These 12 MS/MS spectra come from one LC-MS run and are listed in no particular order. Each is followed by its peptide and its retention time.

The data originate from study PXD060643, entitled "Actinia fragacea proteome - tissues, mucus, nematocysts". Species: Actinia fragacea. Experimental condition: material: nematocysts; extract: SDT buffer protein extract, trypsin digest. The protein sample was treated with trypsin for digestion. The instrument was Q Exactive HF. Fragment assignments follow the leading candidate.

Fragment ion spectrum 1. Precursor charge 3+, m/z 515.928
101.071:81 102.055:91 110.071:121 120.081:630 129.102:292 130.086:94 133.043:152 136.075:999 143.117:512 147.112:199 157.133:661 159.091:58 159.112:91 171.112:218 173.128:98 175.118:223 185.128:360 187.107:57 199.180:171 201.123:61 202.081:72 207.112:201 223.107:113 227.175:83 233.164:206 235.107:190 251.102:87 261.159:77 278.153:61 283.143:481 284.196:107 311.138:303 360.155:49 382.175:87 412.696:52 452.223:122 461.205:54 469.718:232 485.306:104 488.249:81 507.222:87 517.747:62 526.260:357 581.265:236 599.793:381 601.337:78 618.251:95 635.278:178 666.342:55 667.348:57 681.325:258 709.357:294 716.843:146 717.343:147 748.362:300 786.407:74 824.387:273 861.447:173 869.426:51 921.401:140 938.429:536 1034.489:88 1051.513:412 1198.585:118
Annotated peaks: immonium E (102.06), immonium F (120.08), immonium Y (136.08), a2 (157.13), y1 (175.12), b2 (185.13), internal AY-CO (207.11), internal FL-CO (233.16), internal AY (235.11), internal FL (261.16), internal YF-CO (283.14), internal YF (311.14), internal AYF (382.18), y6++ (412.70), y3 (452.22), y7-NH3++ (461.21), y7++ (469.72), y8-NH3++ (517.75), y8++ (526.26), y4 (581.27), y9++ (599.79), y10++ (681.33), y5 (709.36), y11++ (716.84), y11++ M+1 (717.34), y6 (824.39), y7-NH3 (921.40), y7 (938.43), y8-NH3 (1034.49), y8 (1051.51), y9 (1198.59)
Proposed peptides:
* LAYFLNDKENYR 99%
Retention time: 40.0 min

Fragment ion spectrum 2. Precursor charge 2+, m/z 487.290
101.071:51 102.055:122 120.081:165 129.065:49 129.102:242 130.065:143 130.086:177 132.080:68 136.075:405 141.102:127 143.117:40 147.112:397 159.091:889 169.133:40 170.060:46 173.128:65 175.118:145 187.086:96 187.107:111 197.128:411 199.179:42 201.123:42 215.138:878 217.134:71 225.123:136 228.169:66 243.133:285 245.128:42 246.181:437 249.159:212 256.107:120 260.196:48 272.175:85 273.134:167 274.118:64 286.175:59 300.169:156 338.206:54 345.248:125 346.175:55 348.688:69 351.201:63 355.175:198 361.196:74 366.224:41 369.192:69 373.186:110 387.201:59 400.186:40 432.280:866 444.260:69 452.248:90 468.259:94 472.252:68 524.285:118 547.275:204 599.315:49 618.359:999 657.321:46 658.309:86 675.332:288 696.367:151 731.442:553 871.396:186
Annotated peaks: a1 (102.06), y1-H2O (129.10), y1-NH3 (130.09), y1 (147.11), immonium W (159.09), internal SV (187.11), a2 (215.14), b2-H2O (225.12), y2-H2O (228.17), b2 (243.13), y2 (246.18), internal WS-H2O (256.11), internal LW-CO (272.18), internal WS (274.12), internal SVV (286.18), internal LW (300.17), b3-H2O (338.21), y3 (345.25), internal WSV-H2O (355.18), y6++ (366.22), internal LWS-H2O (369.19), internal WSV (373.19), internal LWS (387.20), y4 (432.28), internal WSVV (472.25), b4-H2O (524.29), y5 (618.36), y6 (731.44)
Proposed peptides:
* ELLWSVVK 99%
Further peaks fit a co-eluting peptide: YLPFTFGK, charge 2, m/z 486.76; its peaks: y3 (351.20), y4 (452.25), y5 (599.32), y6 (696.37)
Retention time: 58.5 min

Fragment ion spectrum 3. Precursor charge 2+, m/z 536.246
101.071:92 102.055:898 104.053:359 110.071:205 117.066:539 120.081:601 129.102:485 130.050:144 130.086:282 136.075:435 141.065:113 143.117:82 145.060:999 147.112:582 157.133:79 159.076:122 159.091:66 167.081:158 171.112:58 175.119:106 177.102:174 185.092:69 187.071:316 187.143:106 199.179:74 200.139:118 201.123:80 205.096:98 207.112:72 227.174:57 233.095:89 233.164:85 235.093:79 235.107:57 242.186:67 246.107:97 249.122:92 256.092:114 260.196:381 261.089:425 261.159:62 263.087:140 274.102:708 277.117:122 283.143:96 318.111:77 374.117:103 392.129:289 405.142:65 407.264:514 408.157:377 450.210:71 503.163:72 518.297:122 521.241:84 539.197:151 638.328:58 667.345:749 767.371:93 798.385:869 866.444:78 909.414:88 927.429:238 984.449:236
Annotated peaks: immonium E (102.06), immonium M (104.05), a2 (117.07), immonium F (120.08), y1-H2O (129.10), y1-NH3 (130.09), b2 (145.06), y1 (147.11), internal GE-CO (159.08), internal GE (187.07), internal EM-CO (233.10), internal FL-CO (233.16), internal MM-CO (235.09), y2-H2O (242.19), a3 (246.11), internal EF-CO (249.12), b3-H2O (256.09), y2 (260.20), internal EM (261.09), internal FL (261.16), internal MM (263.09), b3 (274.10), internal EF (277.12), internal GEM (318.11), internal EMM-H2O (374.12), internal EMM (392.13), b4 (405.14), y3 (407.26), internal MEF (408.16), y4-H2O (518.30), internal MEFL (521.24), internal MMEF (539.20), y5 (667.35), y6 (798.39), y7-H2O (909.41), y7 (927.43), y8 (984.45)
Proposed peptides:
* SGEMMEFLK 99%
Retention time: 52.2 min

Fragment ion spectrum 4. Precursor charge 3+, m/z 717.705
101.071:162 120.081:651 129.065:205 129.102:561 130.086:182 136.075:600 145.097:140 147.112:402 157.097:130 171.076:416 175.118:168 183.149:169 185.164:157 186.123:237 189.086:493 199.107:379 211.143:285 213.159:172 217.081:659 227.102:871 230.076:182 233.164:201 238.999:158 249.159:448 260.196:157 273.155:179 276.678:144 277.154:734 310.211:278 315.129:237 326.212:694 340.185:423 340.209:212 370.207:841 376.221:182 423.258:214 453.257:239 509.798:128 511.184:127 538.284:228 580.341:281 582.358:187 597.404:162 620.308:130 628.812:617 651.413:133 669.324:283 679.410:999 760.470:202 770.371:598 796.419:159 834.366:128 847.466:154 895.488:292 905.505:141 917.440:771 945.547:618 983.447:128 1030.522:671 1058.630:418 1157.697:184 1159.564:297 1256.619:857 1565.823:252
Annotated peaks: immonium F (120.08), y1-H2O (129.10), y1-NH3 (130.09), immonium Y (136.08), y1 (147.11), a2 (189.09), b2 (217.08), y2 (260.20), internal SGK (273.16), internal PIV (310.21), internal PEL (340.19), internal PSGK (370.21), y3 (423.26), internal TMDY (511.18), y4 (538.28), internal PSGKPI (580.34), y10++ (628.81), y5 (669.32), y6 (770.37), b8 (796.42), y14++ (847.47), b9 (895.49), y7 (917.44), y8 (1030.52), y9 (1159.56), y10 (1256.62), y13 (1565.82)
Proposed peptides:
* TDPSGKPIVPELFTMDYIK 99%
Retention time: 72.5 min

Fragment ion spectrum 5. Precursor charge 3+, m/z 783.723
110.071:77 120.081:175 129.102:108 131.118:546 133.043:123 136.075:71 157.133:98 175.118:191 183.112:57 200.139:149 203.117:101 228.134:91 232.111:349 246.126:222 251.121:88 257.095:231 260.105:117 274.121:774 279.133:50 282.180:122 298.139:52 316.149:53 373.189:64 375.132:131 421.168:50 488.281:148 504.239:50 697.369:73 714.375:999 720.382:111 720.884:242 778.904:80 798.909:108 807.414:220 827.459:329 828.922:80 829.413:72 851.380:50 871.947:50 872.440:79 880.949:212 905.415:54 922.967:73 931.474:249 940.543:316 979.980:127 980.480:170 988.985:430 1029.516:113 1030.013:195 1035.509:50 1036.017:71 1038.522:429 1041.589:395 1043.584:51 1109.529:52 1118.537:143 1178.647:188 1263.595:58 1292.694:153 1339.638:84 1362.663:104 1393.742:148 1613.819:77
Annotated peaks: immonium H (110.07), immonium F (120.08), immonium C(cam) (133.04), immonium Y (136.08), y1 (175.12), internal C(cam)V-CO (232.11), a2 (246.13), internal C(cam)V (260.11), b2 (274.12), internal PEA (298.14), internal VDT (316.15), b3 (373.19), internal C(cam)VD (375.13), internal DTFG (421.17), y4 (488.28), y12++ (697.37), y6 (714.38), y13++ (778.90), y14-NH3++ (798.91), y14++ (807.41), y7 (827.46), y15-H2O++ (871.95), y15-NH3++ (872.44), y15++ (880.95), y16-NH3++ (922.97), y16++ (931.47), y8 (940.54), y17-H2O++ (979.98), y17-NH3++ (980.48), y17++ (988.99), y18-H2O++ (1029.52), y18-NH3++ (1030.01), y18++ (1038.52), y9 (1041.59), y19-H2O++ (1109.53), y19++ (1118.54), y10 (1178.65), y11 (1292.69), y12 (1393.74), y14 (1613.82)
Proposed peptides:
* IC(cam)VDTFGYTNHTLLPEALER 99%
Retention time: 66.2 min

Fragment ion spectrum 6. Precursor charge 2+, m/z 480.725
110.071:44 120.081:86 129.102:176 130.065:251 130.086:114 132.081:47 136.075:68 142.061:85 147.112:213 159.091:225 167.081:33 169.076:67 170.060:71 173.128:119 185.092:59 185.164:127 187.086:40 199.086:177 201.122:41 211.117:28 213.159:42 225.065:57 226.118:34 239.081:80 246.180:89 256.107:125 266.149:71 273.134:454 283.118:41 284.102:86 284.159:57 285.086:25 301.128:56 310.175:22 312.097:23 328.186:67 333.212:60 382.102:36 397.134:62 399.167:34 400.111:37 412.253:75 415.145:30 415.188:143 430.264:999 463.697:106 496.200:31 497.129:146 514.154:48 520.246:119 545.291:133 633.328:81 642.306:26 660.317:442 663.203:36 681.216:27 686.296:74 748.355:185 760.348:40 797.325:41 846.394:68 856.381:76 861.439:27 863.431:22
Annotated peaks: y1-H2O (129.10), y1-NH3 (130.09), y1 (147.11), immonium W (159.09), internal PS-H2O (167.08), internal PS (185.09), y2 (246.18), internal PSV-H2O (266.15), a2 (273.13), b2-H2O (283.12), b2-NH3 (284.10), internal PSV (284.16), b2 (301.13), y3 (333.21), y4-H2O (412.25), internal DDPS (415.15), y7-NH3++ (415.19), y4 (430.26), b4-NH3 (514.15), y5 (545.29), y6-H2O (642.31), y6 (660.32), y7 (846.39)
Proposed peptides:
* NWDDPSVK 99%
Retention time: 26.0 min

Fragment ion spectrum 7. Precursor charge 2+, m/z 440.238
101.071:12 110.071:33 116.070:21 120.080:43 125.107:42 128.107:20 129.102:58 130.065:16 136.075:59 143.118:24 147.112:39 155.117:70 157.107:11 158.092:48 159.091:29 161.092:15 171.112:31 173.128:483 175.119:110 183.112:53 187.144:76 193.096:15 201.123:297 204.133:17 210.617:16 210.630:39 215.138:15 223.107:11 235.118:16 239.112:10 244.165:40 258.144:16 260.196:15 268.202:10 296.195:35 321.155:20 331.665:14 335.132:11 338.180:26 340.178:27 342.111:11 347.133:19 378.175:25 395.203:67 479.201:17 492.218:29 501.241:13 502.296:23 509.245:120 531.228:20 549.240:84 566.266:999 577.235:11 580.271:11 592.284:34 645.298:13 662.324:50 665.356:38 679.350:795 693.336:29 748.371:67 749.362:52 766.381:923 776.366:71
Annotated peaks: immonium Y (136.08), internal LG-CO (143.12), y1-H2O (157.11), y1-NH3 (158.09), internal LG (171.11), a2 (173.13), y1 (175.12), b2-H2O (183.11), b2 (201.12), internal SLG (258.14), b3-H2O (296.20), y2-NH3 (321.16), y6-NH3++ (331.67), internal NGY (335.13), y2 (338.18), y6++ (340.18), y3-NH3 (378.18), y3 (395.20), y4-NH3 (492.22), y4 (509.25), y5-NH3 (549.24), y5 (566.27), y6-NH3 (662.32), y6 (679.35), y7-H2O (748.37), y7-NH3 (749.36), y7 (766.38)
Proposed peptides:
* LSLGNGYR 99%
Retention time: 27.7 min

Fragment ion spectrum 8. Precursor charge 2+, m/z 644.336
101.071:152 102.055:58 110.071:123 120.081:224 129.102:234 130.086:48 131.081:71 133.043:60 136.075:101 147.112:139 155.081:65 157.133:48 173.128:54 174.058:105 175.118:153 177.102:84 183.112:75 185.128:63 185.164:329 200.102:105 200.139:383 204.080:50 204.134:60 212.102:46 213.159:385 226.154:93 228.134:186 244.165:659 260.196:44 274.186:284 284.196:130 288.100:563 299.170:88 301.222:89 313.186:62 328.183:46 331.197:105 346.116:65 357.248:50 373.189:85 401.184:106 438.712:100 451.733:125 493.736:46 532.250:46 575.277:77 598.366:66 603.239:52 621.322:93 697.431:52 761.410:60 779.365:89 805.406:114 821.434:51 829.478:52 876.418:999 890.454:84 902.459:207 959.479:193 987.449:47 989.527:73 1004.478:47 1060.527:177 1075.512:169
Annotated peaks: immonium Q (101.07), immonium E (102.06), immonium F (120.08), y1 (175.12), a2 (185.16), b2 (213.16), y2 (274.19), b3 (284.20), internal LAQ (313.19), y8++ (438.71), y9-H2O++ (493.74), y5 (575.28), internal PGFGED (603.24), y7 (779.37), y8 (876.42), y9-NH3 (987.45), y9 (1004.48), y10 (1075.51)
Proposed peptides:
* VLAQPGFGEDVR 99%
Retention time: 39.3 min

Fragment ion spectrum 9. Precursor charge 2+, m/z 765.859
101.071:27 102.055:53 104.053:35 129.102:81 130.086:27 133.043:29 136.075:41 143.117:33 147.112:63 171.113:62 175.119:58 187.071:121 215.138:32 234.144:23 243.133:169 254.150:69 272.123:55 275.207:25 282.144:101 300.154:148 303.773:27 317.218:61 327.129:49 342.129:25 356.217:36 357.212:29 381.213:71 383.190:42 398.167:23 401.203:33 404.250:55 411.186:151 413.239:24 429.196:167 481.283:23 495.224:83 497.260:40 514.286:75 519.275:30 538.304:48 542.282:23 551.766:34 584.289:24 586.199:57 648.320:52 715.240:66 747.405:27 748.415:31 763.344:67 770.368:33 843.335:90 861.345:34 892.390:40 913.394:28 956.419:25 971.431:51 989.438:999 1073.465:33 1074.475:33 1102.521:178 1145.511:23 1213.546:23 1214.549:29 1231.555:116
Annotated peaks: a1 (102.06), y1-H2O (129.10), y1-NH3 (130.09), internal GL-CO (143.12), y1 (147.11), internal GL (171.11), b2 (187.07), internal LE-CO (215.14), internal LE (243.13), y2 (275.21), b3-H2O (282.14), b3 (300.15), internal PED (342.13), internal LEL (356.22), a4 (401.20), y3 (404.25), b4-H2O (411.19), internal GLEL (413.24), b4 (429.20), y8++ (495.22), a5 (514.29), y4 (519.28), b5 (542.28), y9++ (551.77), internal PEDED (586.20), y5 (648.32), internal PEDEDE (715.24), y6 (763.34), y7 (892.39), y8-H2O (971.43), y8 (989.44), y9 (1102.52), y10-H2O (1213.55), y10-NH3 (1214.55), y10 (1231.56)
Proposed peptides:
* EGLELPEDEDEKK 99%
Retention time: 29.7 min

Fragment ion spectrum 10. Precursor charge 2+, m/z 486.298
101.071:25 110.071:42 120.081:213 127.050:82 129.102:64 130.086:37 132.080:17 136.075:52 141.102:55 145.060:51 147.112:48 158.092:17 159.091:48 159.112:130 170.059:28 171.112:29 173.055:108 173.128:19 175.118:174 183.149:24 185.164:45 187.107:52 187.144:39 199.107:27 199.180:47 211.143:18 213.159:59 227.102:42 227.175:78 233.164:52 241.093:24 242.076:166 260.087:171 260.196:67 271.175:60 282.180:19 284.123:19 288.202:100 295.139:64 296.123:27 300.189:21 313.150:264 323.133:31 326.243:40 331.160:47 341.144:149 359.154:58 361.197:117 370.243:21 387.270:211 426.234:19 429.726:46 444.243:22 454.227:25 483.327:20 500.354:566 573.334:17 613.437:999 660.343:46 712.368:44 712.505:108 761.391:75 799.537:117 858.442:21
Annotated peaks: a2 (145.06), y1-NH3 (158.09), internal SV-CO (159.11), b2 (173.06), y1 (175.12), internal VI-CO (185.16), internal SV (187.11), internal IL-CO (199.18), internal VI (213.16), internal IL (227.18), b3-H2O (242.08), b3 (260.09), y2-NH3 (271.18), internal SVI-H2O (282.18), y2 (288.20), internal SVI (300.19), internal VIL (326.24), a4 (331.16), b4-H2O (341.14), b4 (359.15), y3-NH3 (370.24), y3 (387.27), b5-H2O (454.23), y4-NH3 (483.33), y4 (500.35), y5 (613.44), y6 (712.51), y7 (799.54)
Proposed peptides:
* GDSVILVLR 99%
Retention time: 51.4 min

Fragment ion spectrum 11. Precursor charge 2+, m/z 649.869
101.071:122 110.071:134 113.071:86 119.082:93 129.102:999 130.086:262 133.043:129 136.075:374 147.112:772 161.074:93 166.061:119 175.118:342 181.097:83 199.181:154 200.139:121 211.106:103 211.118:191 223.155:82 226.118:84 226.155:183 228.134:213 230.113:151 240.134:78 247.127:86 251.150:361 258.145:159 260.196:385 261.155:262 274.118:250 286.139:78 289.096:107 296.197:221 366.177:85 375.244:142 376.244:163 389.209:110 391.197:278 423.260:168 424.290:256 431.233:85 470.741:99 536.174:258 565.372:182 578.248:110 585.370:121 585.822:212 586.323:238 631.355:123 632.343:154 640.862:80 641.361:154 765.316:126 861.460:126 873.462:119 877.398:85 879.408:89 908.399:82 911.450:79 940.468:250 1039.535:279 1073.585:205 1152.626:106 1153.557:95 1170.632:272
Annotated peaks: immonium Q (101.07), y1-H2O (129.10), y1-NH3 (130.09), y1 (147.11), b2 (226.16), y2 (260.20), b8++ (470.74), y10++ (585.82), y10++ M+1 (586.32), prec-H2O++ (640.86), prec-NH3++ (641.36), y7 (873.46), b8 (940.47), b9 (1039.54), y9 (1073.59), b10 (1152.63), y10 (1170.63)
Proposed peptides:
* KPSIQEEQVIK 99%
Retention time: 21.0 min

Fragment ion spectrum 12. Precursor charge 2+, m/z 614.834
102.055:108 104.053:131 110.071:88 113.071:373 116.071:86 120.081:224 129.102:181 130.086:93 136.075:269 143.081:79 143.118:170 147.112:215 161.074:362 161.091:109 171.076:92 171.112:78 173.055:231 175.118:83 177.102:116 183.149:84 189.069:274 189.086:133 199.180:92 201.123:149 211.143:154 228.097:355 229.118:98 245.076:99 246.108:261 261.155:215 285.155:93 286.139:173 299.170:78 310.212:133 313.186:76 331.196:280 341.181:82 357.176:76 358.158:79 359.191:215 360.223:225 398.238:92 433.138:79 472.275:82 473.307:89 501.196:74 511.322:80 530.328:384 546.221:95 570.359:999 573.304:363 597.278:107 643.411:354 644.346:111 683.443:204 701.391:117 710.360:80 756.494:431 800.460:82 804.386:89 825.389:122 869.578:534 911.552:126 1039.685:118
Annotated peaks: immonium E (102.06), immonium M (104.05), y1-H2O (129.10), y1-NH3 (130.09), y1 (147.11), a2 (161.07), b2 (189.07), y2 (261.16), internal PIV (310.21), internal EDL (358.16), y3 (360.22), b4 (433.14), y4 (473.31), b5 (546.22), y5 (570.36), y6 (683.44), y8 (911.55)
Proposed peptides:
* GMEDLIPIVNK 99%
Retention time: 63.4 min